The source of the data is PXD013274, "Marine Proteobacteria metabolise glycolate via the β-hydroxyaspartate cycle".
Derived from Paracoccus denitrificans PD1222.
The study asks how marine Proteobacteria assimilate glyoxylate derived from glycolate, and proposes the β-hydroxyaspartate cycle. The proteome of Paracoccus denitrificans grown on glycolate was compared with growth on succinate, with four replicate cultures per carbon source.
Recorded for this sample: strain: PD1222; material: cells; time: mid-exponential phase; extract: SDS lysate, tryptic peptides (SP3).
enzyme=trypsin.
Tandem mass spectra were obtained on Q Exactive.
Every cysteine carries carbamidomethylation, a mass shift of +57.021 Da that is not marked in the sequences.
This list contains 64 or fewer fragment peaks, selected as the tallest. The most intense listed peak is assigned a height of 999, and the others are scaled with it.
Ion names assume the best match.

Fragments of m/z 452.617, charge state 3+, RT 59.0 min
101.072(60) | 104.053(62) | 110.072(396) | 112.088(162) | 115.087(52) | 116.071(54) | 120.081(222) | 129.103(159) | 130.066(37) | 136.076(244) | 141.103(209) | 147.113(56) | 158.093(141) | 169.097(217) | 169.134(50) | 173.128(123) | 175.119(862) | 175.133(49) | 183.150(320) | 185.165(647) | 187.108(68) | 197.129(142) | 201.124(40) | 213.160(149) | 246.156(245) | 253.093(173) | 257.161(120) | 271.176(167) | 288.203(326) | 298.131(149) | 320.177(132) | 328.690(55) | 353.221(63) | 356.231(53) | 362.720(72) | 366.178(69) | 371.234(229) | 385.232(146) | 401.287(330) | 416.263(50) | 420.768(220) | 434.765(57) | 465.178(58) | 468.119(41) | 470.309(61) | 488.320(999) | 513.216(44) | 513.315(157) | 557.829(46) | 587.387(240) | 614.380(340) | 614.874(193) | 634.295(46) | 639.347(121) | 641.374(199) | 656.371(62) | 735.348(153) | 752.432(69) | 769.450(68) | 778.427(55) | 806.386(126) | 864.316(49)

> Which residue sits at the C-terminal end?
Arginine, symbol R.

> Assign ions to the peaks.
- y1, 175.119
- y2, 288.203
- y3, 401.287
- y4, 488.320
- y5, 587.387
- y9++, 557.829
- y10++, 614.380
- b5, 656.371
- b5++, 328.690
- b6, 769.450
- b6++, 385.232
- b7++, 434.765
- y1-NH3, 158.093
- y2-NH3, 271.176
- y4-H2O, 470.309
- b5-NH3, 639.347
- b5-NH3++, 320.177
- b6-NH3, 752.432
- VS-H2O internal, 169.097
- SI-CO internal, 173.128
- LV-CO internal, 185.165
- VS internal, 187.108
- SI internal, 201.124
- LV internal, 213.160
- R-NH3 immonium, 112.088

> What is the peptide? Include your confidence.
KLREELVSILR, high

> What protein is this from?
Acetyl-coenzyme A carboxylase carboxyl transferase subunit beta (accD, A1B3I5), residues 267 to 277.

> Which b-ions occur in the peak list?
b5, b6 and b7.